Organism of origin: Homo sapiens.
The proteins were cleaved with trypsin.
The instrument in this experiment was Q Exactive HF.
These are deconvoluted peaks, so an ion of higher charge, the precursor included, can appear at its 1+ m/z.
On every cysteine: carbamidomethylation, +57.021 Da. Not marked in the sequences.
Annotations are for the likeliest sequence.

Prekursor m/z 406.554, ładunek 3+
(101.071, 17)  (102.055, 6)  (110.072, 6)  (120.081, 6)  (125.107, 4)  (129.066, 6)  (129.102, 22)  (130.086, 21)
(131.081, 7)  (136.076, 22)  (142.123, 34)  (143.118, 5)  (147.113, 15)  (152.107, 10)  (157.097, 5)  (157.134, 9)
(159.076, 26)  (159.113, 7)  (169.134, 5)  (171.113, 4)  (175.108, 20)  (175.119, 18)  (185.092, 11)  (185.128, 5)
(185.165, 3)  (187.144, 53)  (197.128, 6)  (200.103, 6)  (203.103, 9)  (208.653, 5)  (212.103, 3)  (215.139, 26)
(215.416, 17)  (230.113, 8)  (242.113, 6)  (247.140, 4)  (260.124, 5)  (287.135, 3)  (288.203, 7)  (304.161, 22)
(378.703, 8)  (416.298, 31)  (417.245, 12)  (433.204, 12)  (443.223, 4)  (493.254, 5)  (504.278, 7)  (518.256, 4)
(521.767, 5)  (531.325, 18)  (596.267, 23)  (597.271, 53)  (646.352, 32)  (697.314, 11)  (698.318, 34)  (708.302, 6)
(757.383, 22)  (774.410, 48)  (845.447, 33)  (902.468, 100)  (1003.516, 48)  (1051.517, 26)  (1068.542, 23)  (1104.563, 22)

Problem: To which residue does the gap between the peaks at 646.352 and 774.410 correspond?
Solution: Taking the difference yields 128.058, in agreement with glutamine (Q), residue mass 128.059.

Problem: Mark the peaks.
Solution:
mz,ion
147.113,y1
416.298,y3
208.653,y3 2+
531.325,y4
646.352,y5
774.410,y6
845.447,y7
902.468,y8
1003.516,y9
1104.563,y10
215.139,b2
129.102,y1-H2O
130.086,y1-NH3
757.383,y6-NH3
378.703,y6-H2O 2+
443.223,y8-NH3 2+
493.254,y9-H2O 2+
197.128,b2-H2O
187.144,a2
129.066,int GA
131.081,int TG-CO
159.076,int TG
175.108,int TT-CO
185.092,int TT-H2O
200.103,int AQ
203.103,int TT
212.103,int TGA-H2O
230.113,int TGA
242.113,int TTG-H2O
260.124,int TTG
101.071,immonium Q

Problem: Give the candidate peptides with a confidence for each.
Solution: ITTGAQDDLRK, 99%

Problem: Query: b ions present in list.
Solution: b2.

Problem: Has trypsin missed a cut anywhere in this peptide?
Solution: 1 (after R10).

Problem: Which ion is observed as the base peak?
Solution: m/z: 902.468 | Ion: y8 | Description: the last 8 residues (GAQDDLRK), charge 1+

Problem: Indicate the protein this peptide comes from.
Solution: Mitochondrial inner membrane m-AAA protease component AFG3L2 (AFG3L2, Q9Y4W6), residues 642 to 652.